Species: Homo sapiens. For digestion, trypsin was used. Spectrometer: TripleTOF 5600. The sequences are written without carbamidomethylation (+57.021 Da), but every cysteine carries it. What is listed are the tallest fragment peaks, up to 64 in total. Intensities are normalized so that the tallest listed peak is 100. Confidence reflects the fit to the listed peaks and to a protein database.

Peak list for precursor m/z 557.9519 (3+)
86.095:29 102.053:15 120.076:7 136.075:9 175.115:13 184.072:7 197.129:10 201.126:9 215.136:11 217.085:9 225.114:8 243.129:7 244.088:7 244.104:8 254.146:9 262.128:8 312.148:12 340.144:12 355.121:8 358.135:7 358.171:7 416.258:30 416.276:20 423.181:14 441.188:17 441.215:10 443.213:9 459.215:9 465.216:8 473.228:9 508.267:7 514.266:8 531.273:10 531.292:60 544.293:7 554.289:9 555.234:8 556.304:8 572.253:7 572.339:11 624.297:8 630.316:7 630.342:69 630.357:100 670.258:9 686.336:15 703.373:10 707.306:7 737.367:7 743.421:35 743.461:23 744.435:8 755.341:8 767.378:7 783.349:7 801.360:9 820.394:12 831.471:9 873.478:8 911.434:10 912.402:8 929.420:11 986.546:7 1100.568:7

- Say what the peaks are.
  416.258 (y3); 531.292 (y4); 630.357 (y5); 986.546 (y8); 1100.568 (y9); 459.215 (b4); 686.336 (b6); 929.420 (b8); 514.266 (y4-NH3); 340.144 (b3-H2O); 554.289 (b5-H2O); 783.349 (b7-NH3); 912.402 (b8-NH3); 102.053 (a1); 215.136 (a2); 358.135 (int(NNE)); 86.095 (immonium L/I)

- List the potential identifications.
  ELDTLNNEIVDLQR
Assignment confidence: 99%

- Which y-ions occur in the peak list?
  y3, y4, y5, y8 and y9.

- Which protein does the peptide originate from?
  Epidermal growth factor receptor substrate 15 (EPS15, P42566), residues 334 to 347.

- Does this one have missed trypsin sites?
  No missed cleavages.

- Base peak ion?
  Peak at m/z 630.357, assigned y5: the last 5 residues (VDLQR), charge 1+.